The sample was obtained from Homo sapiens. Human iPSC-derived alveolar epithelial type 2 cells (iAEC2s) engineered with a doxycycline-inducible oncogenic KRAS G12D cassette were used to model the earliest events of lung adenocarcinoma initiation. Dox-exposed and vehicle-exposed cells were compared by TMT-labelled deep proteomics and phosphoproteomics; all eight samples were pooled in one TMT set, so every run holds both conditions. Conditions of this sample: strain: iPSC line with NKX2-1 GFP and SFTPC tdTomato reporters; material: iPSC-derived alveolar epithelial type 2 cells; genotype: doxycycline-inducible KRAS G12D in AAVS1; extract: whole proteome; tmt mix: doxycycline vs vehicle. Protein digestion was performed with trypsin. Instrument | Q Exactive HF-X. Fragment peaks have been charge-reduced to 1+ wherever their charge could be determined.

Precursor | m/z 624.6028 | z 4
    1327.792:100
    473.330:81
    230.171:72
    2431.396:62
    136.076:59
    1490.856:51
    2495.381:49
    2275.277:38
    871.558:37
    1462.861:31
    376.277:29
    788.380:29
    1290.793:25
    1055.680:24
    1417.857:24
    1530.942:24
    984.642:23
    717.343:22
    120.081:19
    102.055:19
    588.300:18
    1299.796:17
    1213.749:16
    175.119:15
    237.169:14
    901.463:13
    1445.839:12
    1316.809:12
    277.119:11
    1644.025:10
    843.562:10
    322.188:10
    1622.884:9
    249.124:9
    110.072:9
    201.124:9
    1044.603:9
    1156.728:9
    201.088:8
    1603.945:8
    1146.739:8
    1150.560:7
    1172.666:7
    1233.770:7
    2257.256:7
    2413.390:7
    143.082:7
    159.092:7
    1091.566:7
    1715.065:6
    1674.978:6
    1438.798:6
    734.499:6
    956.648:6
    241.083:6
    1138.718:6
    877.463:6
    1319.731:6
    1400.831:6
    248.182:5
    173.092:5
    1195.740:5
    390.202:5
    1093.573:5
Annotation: 102.055 -> imm E, 159.092 -> imm W, 175.119 -> y1, 230.171 -> whole tag, 588.300 -> b3, 717.343 -> b4, 788.380 -> b5, 901.463 -> b6, 1146.739 -> y6, 1233.770 -> y7, 1316.809 -> y8-CH4SO, 1417.857 -> y9-CH4SO, 1530.942 -> y10-CH4SO, 1644.025 -> y11-CH4SO, 1715.065 -> y12-CH4SO
Candidate sequences: {"[TMT6plex]-GWDEALLTM[Oxidation]SK[TMT6plex]GEK[TMT6plex]AR": 0.90}
Modifications: a TMT 6/10/11-plex tag on the N-terminus, oxidation on M9, a TMT 6/10/11-plex tag on K11 and a TMT 6/10/11-plex tag on K14; Formula: C101[13C]12H186N25[15N]3O32S; Mass error: -0.1 ppm; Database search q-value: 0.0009; Protein: Peptidyl-prolyl cis-trans isomerase FKBP3 (FKBP3, Q00688); Location: 174-189; Organism: Homo sapiens; Measured neutral mass: 2494.382 Da